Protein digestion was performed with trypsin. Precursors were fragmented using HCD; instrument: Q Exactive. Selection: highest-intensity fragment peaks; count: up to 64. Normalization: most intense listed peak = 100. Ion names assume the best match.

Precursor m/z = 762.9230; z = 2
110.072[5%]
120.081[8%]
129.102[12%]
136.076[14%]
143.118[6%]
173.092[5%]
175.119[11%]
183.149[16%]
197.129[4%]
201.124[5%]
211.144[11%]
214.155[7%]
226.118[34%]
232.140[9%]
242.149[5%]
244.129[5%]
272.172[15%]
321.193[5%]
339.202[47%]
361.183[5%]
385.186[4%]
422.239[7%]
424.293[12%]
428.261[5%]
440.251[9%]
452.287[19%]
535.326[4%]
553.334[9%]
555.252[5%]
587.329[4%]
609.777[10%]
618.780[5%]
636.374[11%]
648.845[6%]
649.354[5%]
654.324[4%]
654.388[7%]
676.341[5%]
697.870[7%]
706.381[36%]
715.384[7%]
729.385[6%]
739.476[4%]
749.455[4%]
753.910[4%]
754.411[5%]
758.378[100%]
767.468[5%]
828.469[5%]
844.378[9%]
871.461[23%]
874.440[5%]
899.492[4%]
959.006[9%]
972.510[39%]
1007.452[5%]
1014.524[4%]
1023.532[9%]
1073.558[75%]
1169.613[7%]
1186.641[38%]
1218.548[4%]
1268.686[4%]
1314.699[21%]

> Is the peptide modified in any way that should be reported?
No, none to report.

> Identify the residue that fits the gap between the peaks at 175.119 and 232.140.
Gap of 57.021 observed, consistent with residue mass 57.021 for glycine (G).

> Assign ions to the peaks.
175.119 [y1 +R], 232.140 [y2 +G], 361.183 [y3 +E], 758.378 [y7], 871.461 [y8 +L], 972.510 [y9 +T], 1073.558 [y10 +T], 1186.641 [y11 +I], 1314.699 [y12 +Q], 706.381 [y13++ +P], 211.144 [b2 +LP], 339.202 [b3 +Q], 452.287 [b4 +I], 553.334 [b5 +T], 654.388 [b6 +T], 767.468 [b7 +L], 1169.613 [y11-NH3], 648.845 [y12-H2O++], 697.870 [y13-NH3++], 321.193 [b3-H2O], 535.326 [b5-H2O], 636.374 [b6-H2O], 749.455 [b7-H2O], 183.149 [a2], 424.293 [a4], 739.476 [a7], 753.910 [parent-H2O++], 754.411 [parent-NH3++], 214.155 [internal QI-CO], 226.118 [internal PQ], 242.149 [internal QI], 440.251 [internal PQIT]

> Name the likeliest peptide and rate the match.
LPQITTLPNSVEGR (prob. 99%)

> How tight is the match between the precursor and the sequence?
+0.5 ppm, based on a calculated m/z of 762.9227.

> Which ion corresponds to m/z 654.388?
The m/z 654.388 peak is b6, meaning the first 6 residues (LPQITT), charge 1+.